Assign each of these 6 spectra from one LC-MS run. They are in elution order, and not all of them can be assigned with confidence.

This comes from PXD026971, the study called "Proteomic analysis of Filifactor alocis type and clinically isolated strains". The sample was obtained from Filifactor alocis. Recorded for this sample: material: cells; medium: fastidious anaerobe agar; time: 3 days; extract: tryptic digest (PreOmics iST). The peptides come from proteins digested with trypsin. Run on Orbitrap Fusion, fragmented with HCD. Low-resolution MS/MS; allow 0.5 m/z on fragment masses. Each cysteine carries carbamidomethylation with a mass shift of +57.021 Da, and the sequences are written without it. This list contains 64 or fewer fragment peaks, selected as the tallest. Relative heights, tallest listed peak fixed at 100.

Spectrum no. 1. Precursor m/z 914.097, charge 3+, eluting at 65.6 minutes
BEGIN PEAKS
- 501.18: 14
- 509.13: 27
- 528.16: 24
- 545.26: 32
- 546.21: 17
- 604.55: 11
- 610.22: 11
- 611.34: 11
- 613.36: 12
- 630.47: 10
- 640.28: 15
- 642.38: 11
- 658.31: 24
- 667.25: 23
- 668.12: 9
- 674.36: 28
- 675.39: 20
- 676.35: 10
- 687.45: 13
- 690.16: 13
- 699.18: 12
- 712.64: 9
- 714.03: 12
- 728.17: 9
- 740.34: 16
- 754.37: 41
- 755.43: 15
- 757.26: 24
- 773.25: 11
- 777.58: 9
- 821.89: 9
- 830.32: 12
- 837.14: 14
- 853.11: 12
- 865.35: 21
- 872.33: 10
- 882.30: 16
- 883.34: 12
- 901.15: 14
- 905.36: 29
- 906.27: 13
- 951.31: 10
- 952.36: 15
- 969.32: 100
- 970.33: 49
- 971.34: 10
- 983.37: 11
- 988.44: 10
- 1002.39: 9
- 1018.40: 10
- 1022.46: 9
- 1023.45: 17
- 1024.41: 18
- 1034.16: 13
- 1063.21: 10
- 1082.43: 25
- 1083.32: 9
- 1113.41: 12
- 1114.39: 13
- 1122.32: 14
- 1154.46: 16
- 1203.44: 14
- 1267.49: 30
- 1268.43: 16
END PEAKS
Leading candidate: TTDNIIVNNGDDTVNAISQSGTSM[Oxidation]QK picked at isotope +1
Conf.: medium, 80%
Alternatives: TTDNIIVNN[Deamidated]GDDTVNAISQSGTSM[Oxidation]QK, very low, 5%; anything else, very low, 15%
Annotated peaks (best match):
  509.13 y4
  610.22 y5
  667.25 y6
  754.37 y7
  882.30 y8
  969.32 y9
  1082.43 y10
  1267.49 y12
  1154.46 y22++
  545.26 b5
  658.31 b6
  757.26 b7
  687.45 b13++
  951.31 y9-H2O
  952.36 y9-NH3
  528.16 b5-NH3
  640.28 b6-H2O
  740.34 b7-NH3
  1024.41 b10-H2O
  668.12 y6 isotope
  755.43 y7 isotope
  970.33 y9 isotope
  1083.32 y10 isotope
  1268.43 y12 isotope

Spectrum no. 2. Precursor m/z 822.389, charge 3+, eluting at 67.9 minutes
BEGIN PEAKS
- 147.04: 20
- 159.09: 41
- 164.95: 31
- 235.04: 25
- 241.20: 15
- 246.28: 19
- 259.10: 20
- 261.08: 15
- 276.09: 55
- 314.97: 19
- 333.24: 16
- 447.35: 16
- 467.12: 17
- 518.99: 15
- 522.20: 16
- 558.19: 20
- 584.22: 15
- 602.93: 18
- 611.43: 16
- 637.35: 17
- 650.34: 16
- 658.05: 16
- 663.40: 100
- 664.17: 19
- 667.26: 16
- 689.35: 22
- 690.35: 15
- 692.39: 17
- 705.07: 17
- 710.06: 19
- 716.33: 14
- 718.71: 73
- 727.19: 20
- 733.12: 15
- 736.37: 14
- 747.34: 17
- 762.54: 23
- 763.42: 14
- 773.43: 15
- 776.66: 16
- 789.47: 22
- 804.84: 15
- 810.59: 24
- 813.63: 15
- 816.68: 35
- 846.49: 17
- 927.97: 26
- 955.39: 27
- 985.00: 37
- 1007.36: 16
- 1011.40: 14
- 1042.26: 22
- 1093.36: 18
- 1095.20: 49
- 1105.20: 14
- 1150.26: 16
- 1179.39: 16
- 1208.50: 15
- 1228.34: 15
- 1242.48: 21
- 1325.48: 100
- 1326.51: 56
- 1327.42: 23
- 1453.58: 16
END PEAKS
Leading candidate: M[Oxidation]QGYDTLWQPGTDHASIATEVK picked at isotope +1
Conf.: high, 99%
Bonds covered: 10 of 21
Annotated peaks:
  147.04 y1
  246.28 y2
  747.34 y7
  955.39 y9
  1228.34 y12
  1325.48 y13
  663.40 y13++
  1453.58 y14
  727.19 y14++
  927.97 y17++
  985.00 y18++
  1095.20 y20++
  276.09 b2
  1011.40 b8
  314.97 b3-H2O
  1208.50 a10
  159.09 imm(W)
  1326.51 y13 isotope

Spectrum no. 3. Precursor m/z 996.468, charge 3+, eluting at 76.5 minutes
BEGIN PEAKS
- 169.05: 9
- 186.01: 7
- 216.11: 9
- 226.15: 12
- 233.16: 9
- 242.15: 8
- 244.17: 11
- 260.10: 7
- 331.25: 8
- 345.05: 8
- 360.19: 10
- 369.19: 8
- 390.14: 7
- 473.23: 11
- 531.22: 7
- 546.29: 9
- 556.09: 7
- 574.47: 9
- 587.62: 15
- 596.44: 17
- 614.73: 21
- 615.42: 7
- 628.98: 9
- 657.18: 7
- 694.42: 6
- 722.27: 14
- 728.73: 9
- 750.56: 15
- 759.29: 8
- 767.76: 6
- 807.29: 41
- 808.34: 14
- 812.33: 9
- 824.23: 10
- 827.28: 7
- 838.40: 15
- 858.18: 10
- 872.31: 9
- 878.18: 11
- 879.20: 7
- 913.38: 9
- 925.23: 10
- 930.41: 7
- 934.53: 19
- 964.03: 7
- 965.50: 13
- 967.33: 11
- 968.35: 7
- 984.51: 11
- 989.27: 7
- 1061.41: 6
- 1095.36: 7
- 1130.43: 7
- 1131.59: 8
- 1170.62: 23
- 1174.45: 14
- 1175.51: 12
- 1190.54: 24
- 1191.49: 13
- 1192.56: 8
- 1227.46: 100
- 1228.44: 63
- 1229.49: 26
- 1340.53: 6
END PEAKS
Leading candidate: GHTIYGEATMISQEQIPYEEYSVGQR picked at isotope +1
Conf.: fairly high, 85%
Alternatives: anything else, very low, 15%
Bonds covered: 10 of 25
Annotated peaks:
  360.19 y3
  546.29 y5
  838.40 y7
  967.33 y8
  1130.43 y9
  1227.46 y10
  1340.53 y11
  930.41 b9
  1061.41 b10
  531.22 b10++
  1174.45 b11
  587.62 b11++
  824.23 b15++
  1170.62 y20-H2O++
  968.35 y8 isotope
  1175.51 b11 isotope
  1228.44 y10 isotope

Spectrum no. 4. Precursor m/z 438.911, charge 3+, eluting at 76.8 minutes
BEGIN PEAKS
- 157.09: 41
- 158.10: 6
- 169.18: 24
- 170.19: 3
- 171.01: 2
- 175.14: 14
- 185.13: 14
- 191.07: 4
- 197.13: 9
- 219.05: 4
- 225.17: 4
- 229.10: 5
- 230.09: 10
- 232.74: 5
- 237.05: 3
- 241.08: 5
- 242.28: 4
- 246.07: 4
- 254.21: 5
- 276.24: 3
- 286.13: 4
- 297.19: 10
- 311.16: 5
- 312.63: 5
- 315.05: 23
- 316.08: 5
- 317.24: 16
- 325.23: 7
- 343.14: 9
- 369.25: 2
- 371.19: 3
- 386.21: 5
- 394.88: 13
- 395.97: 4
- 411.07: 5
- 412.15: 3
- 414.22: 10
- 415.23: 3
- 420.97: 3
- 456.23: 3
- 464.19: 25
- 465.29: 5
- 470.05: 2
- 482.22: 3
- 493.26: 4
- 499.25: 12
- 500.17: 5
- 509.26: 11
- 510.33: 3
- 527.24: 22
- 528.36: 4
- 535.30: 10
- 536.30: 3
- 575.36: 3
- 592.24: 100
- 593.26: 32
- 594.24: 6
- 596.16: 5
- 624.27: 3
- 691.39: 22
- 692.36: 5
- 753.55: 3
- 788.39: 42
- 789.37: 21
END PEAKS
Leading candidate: ALGN[Deamidated]GIPVGAFAAR
Conf.: fairly high, 95%
Bonds covered: 10 of 13
Annotated peaks:
  175.14 y1
  246.07 y2
  317.24 y3
  464.19 y4
  535.30 y5
  592.24 y6
  691.39 y7
  788.39 y8
  394.88 y8++
  185.13 b2
  414.22 b5
  527.24 b6
  624.27 b7
  312.63 b7++
  229.10 y2-NH3
  509.26 b6-H2O
  499.25 a6
  157.09 a2 or y1-H2O
  415.23 b5 isotope
  465.29 y4 isotope
  528.36 b6 isotope
  536.30 y5 isotope
  593.26 y6 isotope
  692.36 y7 isotope
  789.37 y8 isotope

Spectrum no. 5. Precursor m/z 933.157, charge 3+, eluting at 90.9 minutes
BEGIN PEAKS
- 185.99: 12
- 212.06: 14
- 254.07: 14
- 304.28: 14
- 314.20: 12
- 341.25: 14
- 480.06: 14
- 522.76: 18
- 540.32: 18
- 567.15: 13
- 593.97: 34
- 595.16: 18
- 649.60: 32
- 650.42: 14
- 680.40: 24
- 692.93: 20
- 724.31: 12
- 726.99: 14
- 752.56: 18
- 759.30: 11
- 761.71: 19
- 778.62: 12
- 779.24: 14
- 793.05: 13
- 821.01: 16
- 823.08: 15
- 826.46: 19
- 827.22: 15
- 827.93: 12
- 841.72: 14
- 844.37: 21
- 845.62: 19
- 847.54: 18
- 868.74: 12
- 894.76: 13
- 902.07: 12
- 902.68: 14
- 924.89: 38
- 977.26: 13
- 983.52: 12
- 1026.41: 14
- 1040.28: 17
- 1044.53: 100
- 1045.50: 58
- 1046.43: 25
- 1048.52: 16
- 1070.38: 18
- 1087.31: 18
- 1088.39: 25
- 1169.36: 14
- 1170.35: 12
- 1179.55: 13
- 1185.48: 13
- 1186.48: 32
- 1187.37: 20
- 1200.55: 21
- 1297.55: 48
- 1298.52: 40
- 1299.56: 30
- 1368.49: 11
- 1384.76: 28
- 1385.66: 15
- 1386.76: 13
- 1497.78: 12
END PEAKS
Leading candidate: NPSGEEMVDQVIISPGVPTDLPFVKK picked at isotope +1
Conf.: fairly high, 90%
Bonds covered: 10 of 25
Annotated peaks:
  1044.53 y9
  522.76 y9++
  1200.55 y11
  1297.55 y12
  649.60 y12++
  1384.76 y13
  692.93 y13++
  1497.78 y14
  977.26 y18++
  894.76 y25+++
  212.06 b2
  844.37 b8
  1087.31 b10
  1186.48 b11
  593.97 b11++
  1070.38 b10-NH3
  1045.50 y9 isotope
  1187.37 b11 isotope
  1298.52 y12 isotope
  1385.66 y13 isotope

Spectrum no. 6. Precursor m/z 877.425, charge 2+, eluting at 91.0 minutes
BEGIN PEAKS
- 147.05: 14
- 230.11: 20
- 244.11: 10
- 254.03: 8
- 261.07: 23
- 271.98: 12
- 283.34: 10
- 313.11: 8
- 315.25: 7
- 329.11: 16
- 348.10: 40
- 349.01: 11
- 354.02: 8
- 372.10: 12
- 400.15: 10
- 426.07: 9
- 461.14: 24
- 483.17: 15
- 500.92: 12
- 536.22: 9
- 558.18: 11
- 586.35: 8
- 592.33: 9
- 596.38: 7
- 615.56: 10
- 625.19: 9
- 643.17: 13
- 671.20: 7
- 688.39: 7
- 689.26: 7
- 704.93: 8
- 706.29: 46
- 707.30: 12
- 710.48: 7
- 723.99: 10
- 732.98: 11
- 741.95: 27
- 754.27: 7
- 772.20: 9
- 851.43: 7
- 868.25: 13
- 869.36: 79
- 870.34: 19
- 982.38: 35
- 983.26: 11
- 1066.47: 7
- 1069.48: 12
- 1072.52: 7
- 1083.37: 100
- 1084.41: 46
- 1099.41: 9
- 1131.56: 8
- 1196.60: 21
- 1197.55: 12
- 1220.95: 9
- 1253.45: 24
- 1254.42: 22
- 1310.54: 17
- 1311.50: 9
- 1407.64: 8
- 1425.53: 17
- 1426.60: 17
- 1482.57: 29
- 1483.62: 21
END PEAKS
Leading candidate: GDVGN[Deamidated]GGLTLYNMLSNK
Conf.: fairly high, 95%
Bonds covered: 14 of 16
Annotated peaks:
  147.05 y1
  261.07 y2
  348.10 y3
  461.14 y4
  592.33 y5
  706.29 y6
  869.36 y7
  982.38 y8
  1083.37 y9
  1196.60 y10
  1253.45 y11
  1310.54 y12
  1425.53 y13
  1482.57 y14
  741.95 y14++
  271.98 b3
  329.11 b4
  500.92 b6
  558.18 b7
  671.20 b8
  772.20 b9
  688.39 y6-H2O
  689.26 y6-NH3
  851.43 y7-H2O
  1066.47 y9-NH3
  1407.64 y13-H2O
  732.98 y14-H2O++
  254.03 b3-H2O
  426.07 b5-H2O
  483.17 b6-H2O
  754.27 b9-H2O
  643.17 a8
  244.11 a3 or y2-NH3
  707.30 y6 isotope
  870.34 y7 isotope
  983.26 y8 isotope
  1084.41 y9 isotope
  1197.55 y10 isotope
  1254.42 y11 isotope
  1311.50 y12 isotope
  1426.60 y13 isotope
  1483.62 y14 isotope